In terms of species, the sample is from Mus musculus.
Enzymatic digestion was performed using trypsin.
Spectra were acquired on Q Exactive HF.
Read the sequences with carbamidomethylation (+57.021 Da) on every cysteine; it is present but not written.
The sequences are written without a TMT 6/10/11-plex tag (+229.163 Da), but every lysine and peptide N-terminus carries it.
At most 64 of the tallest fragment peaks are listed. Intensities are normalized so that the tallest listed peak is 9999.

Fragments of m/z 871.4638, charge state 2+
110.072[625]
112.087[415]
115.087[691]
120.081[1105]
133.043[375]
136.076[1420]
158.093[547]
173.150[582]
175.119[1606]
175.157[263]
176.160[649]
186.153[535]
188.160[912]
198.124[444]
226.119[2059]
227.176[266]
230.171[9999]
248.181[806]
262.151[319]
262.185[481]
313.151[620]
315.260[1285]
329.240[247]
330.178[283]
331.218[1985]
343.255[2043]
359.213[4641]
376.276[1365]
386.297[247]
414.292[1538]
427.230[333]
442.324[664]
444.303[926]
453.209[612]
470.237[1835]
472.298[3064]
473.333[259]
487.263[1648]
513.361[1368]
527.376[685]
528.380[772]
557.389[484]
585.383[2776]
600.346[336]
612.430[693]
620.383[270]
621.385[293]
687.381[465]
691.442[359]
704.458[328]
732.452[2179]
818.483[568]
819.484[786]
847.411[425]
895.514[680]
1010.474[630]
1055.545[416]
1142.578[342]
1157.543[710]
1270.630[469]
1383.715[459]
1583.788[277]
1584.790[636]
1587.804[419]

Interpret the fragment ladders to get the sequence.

The precursor is at m/z 871.4638, its charge is 2+, and its neutral mass is 1740.913 Da.

Reading from the C-terminal end, the y series starts at water plus a proton (19.018):
y1 175.119: +156.101 = R
y2 262.151: +87.032 = S
y4 487.263: +225.112 = a gap consistent with P + Q
y5 600.346: +113.083 = L/I
y6 687.381: +87.035 = S
y7 847.411: +160.030 = C(+57.02)
y8 1010.474: +163.063 = Y
y9 1157.543: +147.069 = F
y10 1270.630: +113.087 = L/I
y11 1383.715: +113.085 = L/I
Subtract the last y ion from the whole peptide (MH+): 358.21 = E with the terminal +229.16

Reading from the N-terminal end, the b series starts at a proton (1.007):
b1 359.213: +358.206 = E with the terminal +229.16
b2 472.298: +113.085 = L/I
b3 585.383: +113.085 = L/I
b4 732.452: +147.069 = F
b5 895.514: +163.062 = Y
b6 1055.545: +160.031 = C(+57.02)
b7 1142.578: +87.033 = S

Result: ELLFYCSL[225.112]SR, incomplete where a mass is shown. I and L are not distinguished.

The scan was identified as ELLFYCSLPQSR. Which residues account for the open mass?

- PQ: calculated 225.111, observed 225.112
Total: 1740.907 Da calculated, 1740.913 Da from the precursor.

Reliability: firm
Fragment ions: imm R-NH3 at 112.087 | imm F at 120.081 | imm C(cam) at 133.043 | imm Y at 136.076 | y1-NH3 at 158.093 | y1 at 175.119 | PQ-CO internal at 198.124 | PQ internal at 226.119 | LL internal at 227.176 | intact tag at 230.171 | y2 at 262.151 | PQS internal at 313.151 | a1 at 331.218 | b1 at 359.213 | a2 at 444.303 | y4-NH3 at 470.237 | b2 at 472.298 | y4 at 487.263 | a3 at 557.389 | b3 at 585.383 | y5 at 600.346 | y6 at 687.381 | a4 at 704.458 | b4 at 732.452 | y7 at 847.411 | b5 at 895.514 | y8 at 1010.474 | b6 at 1055.545 | b7 at 1142.578 | y9 at 1157.543 | y10 at 1270.630 | y11 at 1383.715